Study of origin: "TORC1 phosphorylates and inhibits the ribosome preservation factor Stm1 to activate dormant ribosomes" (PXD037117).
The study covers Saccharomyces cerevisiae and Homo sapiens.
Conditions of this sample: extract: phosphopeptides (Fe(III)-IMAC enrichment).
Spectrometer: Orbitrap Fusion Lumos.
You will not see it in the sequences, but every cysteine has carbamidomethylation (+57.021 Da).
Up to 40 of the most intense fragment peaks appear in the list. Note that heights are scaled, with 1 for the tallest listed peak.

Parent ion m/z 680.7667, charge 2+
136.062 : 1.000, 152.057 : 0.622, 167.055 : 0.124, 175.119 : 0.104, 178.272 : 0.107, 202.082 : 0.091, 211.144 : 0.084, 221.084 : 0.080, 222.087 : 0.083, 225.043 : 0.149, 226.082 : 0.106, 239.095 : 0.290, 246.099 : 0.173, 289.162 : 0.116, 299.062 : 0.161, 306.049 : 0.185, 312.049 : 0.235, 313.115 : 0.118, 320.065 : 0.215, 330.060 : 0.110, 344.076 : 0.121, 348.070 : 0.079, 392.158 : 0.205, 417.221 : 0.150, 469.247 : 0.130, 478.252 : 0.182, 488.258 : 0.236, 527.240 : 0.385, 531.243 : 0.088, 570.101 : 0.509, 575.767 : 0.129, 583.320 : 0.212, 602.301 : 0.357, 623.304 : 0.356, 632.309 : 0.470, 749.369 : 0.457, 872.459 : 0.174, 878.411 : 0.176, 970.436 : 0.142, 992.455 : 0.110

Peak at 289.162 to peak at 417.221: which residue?
It works out to 128.059, which fits glutamine (Q) (residue mass 128.059).

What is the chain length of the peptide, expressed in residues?
Number of residues: 11.

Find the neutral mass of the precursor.
That works out to 1359.519 Da: (m/z − 1.00728) × 2.

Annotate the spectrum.
175.119 y1+ | 289.162 y2+ | 417.221 y3+ | 488.258 y4+ | 602.301 y5+ | 749.369 y6+ | 878.411 y7+ | 992.455 y8+ | 202.082 b2+ | 531.243 y9-H3PO4++

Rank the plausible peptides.
SNS[Phospho]NEFNAQNR
Probability correct: 0.90
Also possible: S[Phospho]NSNEFNAQNR (prob. 0.05)
The peaks do not settle the modification site.

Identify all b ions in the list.
b2.

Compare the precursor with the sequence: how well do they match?
m/z (calc) = 680.7675; error = -1.2 ppm.

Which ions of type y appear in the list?
y1, y2, y3, y4, y5, y6, y7 and y8.